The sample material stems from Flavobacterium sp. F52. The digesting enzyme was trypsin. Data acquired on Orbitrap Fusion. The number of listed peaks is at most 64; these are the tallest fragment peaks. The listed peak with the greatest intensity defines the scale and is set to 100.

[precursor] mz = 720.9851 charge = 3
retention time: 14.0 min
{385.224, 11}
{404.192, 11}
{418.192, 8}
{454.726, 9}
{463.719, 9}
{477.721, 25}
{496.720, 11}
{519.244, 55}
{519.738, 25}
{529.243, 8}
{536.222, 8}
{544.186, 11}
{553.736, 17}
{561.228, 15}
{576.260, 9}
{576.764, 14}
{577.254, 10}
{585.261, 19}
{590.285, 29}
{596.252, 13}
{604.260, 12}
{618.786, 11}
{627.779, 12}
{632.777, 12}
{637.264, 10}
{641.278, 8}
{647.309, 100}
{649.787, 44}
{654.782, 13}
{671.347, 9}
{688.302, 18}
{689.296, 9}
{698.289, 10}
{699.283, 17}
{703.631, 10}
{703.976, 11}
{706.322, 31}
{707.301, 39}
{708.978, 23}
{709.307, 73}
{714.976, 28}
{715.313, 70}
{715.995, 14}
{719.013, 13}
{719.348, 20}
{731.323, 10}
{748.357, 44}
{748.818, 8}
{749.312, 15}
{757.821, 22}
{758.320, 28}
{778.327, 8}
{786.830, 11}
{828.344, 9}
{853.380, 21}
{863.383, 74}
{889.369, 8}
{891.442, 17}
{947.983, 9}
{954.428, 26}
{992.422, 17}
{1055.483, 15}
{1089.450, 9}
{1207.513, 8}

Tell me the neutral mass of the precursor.
Taking the proton mass 1.00728 off the m/z and then multiplying by 3 gives 2159.933 Da.

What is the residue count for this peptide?
20 residues.

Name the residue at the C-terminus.
Arginine (R)

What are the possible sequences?
  KNAASM[+15.9949]SFTTNEDTGANETR	99%

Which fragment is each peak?
y4 at 519.244, y5 +A at 590.285, y6 +G at 647.309, y7 +T at 748.357, y8 +D at 863.383, y9 +E at 992.422, y9 2+ at 496.720, y10 2+ +N at 553.736, y11 +T at 1207.513, y11 2+ at 604.260, y12 2+ +T at 654.782, b4 at 385.224, b7 +SM[+15.9949]S at 706.322, b8 +F at 853.380, b9 +T at 954.428, b9 2+ at 477.721, b10 +T at 1055.483, b11 2+ +N at 585.261, b12 2+ +E at 649.787, b13 2+ +D at 707.301, b14 2+ +T at 757.821, y7-NH3 at 731.323, y10-NH3 at 1089.450, b7-H2O at 688.302, b7-NH3 at 689.296, b8-H2O 2+ at 418.192, b10-NH3 2+ at 519.738, b11-H2O 2+ at 576.260, b12-NH3 2+ at 641.278, b13-H2O 2+ at 698.289, b14-H2O 2+ at 748.818, b14-NH3 2+ at 749.312, prec-H2O 3+ at 714.976, prec-NH3 3+ at 715.313, b14 2+ 13C at 758.320

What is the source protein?
TonB-dependent Receptor Plug Domain (SAMN02927916_3797, A0ABY0M0I7, Flavobacterium anhuiense), residues 836 to 855; it is shared, with other genes numbering 1.

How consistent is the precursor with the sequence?
From the calculated m/z, 720.9869, an error of -2.5 ppm follows.

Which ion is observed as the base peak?
m/z 647.309 is labelled y6, which refers to the last 6 residues (GANETR), charge 1+.